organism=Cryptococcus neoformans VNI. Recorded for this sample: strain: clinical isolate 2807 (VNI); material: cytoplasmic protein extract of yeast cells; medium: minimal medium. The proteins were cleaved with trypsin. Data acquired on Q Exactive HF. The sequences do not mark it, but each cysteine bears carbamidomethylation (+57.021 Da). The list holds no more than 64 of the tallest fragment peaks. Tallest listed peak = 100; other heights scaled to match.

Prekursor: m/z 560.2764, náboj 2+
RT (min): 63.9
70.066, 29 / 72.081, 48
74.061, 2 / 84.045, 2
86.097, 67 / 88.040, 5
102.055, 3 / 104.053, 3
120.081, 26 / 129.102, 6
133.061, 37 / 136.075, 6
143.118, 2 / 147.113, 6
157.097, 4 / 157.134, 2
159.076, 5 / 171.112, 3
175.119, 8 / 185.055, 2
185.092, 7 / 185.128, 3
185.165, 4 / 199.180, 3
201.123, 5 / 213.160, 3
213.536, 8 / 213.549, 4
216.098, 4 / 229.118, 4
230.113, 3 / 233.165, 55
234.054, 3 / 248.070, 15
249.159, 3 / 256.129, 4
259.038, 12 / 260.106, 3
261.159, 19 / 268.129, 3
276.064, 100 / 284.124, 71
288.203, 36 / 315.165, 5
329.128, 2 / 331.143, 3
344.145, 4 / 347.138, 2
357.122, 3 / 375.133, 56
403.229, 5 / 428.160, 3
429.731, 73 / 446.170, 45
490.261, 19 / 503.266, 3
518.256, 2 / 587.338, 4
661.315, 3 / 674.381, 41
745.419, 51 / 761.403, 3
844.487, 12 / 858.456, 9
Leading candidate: DCVAIASDLR, almost certain, 99%
PTMs: only the fixed ones | Calculated mass: 1118.5390 Da | Matched intensity: 55% | Neutral mass: 1118.538 Da | Residues whose order the peaks leave open: D1-C2, I5-A6
Fragment matches: immonium V 72.081, immonium L/I 86.097, a1 88.040, internal VA-CO 143.118, internal AI-CO 157.134, internal AS 159.076, internal VA 171.112, y1 175.119, internal AI 185.128, internal DL-CO 201.123, internal DL 229.118, a2 248.070, internal CV 260.106, b2 276.064, y2 288.203, internal CVA 331.143, a3 347.138, b3-H2O 357.122, b3 375.133, y3 403.229, b4-H2O 428.160, b4 446.170, y4 490.261, y6 674.381, y7 745.419, y8 844.487